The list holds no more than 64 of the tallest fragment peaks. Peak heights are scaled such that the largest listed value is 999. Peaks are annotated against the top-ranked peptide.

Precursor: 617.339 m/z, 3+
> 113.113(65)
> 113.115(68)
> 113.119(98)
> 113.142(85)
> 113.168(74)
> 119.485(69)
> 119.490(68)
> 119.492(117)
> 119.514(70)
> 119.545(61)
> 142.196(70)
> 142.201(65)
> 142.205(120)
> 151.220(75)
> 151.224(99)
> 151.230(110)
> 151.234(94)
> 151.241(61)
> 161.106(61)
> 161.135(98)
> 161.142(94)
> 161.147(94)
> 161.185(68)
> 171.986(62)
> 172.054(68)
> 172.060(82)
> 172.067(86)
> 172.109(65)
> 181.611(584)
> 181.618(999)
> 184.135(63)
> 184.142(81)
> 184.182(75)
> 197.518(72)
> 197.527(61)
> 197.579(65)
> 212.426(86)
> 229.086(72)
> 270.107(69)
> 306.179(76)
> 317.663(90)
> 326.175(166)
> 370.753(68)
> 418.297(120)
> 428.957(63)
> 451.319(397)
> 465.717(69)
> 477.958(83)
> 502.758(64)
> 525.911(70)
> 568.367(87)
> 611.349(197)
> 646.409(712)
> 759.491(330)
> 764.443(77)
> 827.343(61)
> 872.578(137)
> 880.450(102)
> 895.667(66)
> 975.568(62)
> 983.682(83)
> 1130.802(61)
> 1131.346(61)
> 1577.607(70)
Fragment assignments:
306.18: y2 2+
418.30: b1
451.32: y1
611.35: y2
646.41: b3
759.49: b4
872.58: b5
880.45: y5-H3PO4
Best match: (tmtpro)-ILDILGET(ph)C(cam)K(tmtpro) (confident)
PTMs: a TMTpro tag on the N-terminus, phosphorylation on T8, carbamidomethylation on C9 and a TMTpro tag on K10
Molecular formula: C66[13C]14H139N14[15N]4O26PS
Theoretical neutral mass: 1848.9917 Da
Matched intensity: 26%
Bond coverage: 6 of 9

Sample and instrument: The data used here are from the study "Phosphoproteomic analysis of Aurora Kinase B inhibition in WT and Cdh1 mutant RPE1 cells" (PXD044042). Sample from Homo sapiens. Sample conditions: strain: RPE1; material: cells; tmt mix: wild type and Cdh1 mutant, barasertib and untreated. Digestion protease: trypsin. Peptides were fragmented with HCD and the spectra were recorded on Orbitrap Eclipse.